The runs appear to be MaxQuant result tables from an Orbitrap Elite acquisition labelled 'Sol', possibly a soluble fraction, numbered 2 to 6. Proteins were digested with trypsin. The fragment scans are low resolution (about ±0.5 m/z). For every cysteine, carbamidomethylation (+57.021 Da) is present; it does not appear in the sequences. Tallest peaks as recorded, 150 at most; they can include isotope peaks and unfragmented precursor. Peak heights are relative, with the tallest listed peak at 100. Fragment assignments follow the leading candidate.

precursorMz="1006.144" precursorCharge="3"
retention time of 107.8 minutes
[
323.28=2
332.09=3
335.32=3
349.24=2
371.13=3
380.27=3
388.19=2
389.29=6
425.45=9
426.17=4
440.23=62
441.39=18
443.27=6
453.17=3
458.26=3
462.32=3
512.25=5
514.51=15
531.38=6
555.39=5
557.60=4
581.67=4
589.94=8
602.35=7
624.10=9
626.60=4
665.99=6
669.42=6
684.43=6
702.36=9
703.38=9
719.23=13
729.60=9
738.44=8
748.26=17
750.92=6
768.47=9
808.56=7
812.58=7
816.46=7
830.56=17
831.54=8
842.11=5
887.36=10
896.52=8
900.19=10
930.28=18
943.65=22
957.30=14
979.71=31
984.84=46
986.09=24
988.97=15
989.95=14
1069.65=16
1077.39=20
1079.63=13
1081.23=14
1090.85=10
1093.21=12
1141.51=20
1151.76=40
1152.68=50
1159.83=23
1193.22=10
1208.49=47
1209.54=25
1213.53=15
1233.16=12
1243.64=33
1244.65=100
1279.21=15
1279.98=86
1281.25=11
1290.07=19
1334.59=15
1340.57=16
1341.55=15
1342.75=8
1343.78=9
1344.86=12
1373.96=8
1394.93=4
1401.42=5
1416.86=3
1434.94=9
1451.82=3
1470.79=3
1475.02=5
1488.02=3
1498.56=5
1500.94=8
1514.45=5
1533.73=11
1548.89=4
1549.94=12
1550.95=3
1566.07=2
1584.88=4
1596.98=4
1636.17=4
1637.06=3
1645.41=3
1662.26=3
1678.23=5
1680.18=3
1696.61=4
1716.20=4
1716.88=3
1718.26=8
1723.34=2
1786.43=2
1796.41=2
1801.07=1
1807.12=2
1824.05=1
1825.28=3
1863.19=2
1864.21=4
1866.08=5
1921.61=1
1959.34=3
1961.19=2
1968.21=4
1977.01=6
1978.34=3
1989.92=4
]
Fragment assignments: {"332.09": "b3", "440.23": "y4", "441.39": "y4 isotope", "443.27": "b4-NH3", "531.38": "b5", "555.39": "y5", "602.35": "b6", "684.43": "y6-H2O", "702.36": "y6", "719.23": "y18+++", "768.47": "y19+++", "830.56": "y7", "831.54": "y7 isotope", "842.11": "y14++", "943.65": "y8", "957.30": "y16++", "1090.85": "y9", "1151.76": "y19++", "1208.49": "y20++", "1243.64": "y21++", "1279.21": "y22++", "1279.98": "b22-H2O++", "1334.59": "b12", "1340.57": "y11", "1341.55": "y11 isotope", "1451.82": "y12-NH3", "1548.89": "b14"}
Proposed peptide: CGNQAAIM(+15.99)ELDDTLKYSFLQFDPAPR (near certain)
Explained intensity: 35% | Cleavages seen: 16 of 25